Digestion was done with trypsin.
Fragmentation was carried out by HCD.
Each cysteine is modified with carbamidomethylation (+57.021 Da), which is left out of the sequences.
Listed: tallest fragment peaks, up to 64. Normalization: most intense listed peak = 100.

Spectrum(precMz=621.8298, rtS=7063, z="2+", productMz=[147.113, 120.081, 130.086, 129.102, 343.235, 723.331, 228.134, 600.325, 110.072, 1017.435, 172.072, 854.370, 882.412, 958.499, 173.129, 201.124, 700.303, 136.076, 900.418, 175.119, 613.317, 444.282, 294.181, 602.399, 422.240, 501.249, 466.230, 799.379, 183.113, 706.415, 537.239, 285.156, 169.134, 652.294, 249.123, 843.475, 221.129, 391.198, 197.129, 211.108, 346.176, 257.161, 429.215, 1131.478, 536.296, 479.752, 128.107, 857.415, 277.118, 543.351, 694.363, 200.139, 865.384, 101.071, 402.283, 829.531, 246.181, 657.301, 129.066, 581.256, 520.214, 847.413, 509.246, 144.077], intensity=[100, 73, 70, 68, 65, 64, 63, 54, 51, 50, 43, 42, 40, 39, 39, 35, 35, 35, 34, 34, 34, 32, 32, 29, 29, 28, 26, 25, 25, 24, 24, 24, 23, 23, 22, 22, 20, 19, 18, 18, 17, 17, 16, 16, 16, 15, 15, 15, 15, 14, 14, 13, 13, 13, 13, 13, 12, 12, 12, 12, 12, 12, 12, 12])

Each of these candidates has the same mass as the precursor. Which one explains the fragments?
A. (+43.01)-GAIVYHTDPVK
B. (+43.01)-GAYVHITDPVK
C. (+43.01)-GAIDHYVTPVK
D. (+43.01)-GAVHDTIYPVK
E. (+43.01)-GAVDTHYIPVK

Choice C ((+43.01)-GAIDHYVTPVK).

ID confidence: 0.99
Matched peaks: [(110.072, "immonium H"), (129.102, "y1-H2O"), (130.086, "y1-NH3"), (136.076, "immonium Y"), (144.077, "a2"), (147.113, "y1"), (169.134, "internal-PV-CO"), (172.072, "b2"), (173.129, "internal-VT-CO"), (183.113, "internal-VT-H2O"), (197.129, "internal-PV"), (201.124, "internal-VT"), (246.181, "y2"), (257.161, "a3"), (285.156, "b3"), (343.235, "y3"), (422.240, "y7 2+"), (444.282, "y4"), (479.752, "y8 2+"), (501.249, "internal-HYVT"), (509.246, "a5"), (536.296, "y9 2+"), (537.239, "b5"), (543.351, "y5"), (613.317, "parent-NH3 2+"), (700.303, "b6"), (706.415, "y6"), (799.379, "b7"), (843.475, "y7"), (882.412, "b8-H2O"), (900.418, "b8"), (958.499, "y8")]